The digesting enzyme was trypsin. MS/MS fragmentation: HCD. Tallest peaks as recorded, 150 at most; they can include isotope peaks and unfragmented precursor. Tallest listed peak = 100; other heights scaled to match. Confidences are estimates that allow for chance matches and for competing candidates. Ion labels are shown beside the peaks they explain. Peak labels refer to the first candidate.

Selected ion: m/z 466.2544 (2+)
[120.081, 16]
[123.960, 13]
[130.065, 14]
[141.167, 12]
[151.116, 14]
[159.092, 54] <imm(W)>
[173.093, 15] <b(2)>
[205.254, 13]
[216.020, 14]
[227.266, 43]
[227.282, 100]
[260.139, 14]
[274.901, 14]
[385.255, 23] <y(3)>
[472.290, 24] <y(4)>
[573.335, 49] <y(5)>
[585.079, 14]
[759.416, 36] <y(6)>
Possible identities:
1) ATWTSPIR [99%]
PTMs: none; Calculated mass: 930.4923 Da; Precursor mass error: +2.1 ppm; Intensity explained: 42%; Peptide ends: one end was not made by the enzyme